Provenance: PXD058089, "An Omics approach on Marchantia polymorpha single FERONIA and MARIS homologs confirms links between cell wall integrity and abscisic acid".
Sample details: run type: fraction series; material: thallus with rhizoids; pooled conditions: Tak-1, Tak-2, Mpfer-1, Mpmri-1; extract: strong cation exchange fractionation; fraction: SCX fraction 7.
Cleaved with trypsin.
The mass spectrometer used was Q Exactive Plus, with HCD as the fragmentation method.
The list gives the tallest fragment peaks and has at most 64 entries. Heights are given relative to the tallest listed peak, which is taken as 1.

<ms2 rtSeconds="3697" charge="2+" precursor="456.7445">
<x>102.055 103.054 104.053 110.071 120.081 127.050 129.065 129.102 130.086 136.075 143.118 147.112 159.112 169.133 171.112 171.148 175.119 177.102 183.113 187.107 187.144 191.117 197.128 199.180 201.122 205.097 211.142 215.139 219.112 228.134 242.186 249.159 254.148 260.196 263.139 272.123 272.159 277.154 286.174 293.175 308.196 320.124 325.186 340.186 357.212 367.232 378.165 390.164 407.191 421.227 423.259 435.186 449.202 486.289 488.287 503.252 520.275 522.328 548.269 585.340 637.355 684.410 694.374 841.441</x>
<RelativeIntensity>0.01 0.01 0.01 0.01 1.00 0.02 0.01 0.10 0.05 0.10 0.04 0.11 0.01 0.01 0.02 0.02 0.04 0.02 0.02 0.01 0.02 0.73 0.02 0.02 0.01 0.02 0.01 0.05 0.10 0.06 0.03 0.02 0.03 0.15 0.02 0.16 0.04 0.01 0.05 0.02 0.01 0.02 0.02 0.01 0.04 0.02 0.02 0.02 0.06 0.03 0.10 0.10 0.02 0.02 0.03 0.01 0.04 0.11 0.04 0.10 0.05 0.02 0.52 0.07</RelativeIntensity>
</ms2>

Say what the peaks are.
imm F (120.081), y1-18 (129.102), y1-17 (130.086), imm Y (136.075), y1 (147.112), int. FG-28 (177.102), a2 (191.117), int. FG (205.097), b2 (219.112), y2-18 (242.186), int. YL-28 (249.159), y2 (260.196), int. VY (263.139), int. GDV (272.123), int. YL (277.154), int. FGD (320.124), int. DVY (378.165), y7(2+) (421.227), y3 (423.259), int. GDVY (435.186), y4 (522.328), y5 (637.355), y6 (694.374), y7 (841.441)

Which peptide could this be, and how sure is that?
AFGDVYLK
ID confidence: 99%

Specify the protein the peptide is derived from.
protein-serine/threonine phosphatase (Mp_7g02800, A0AAF6BVH8), residues 248 to 255 (shared; other genes: 1).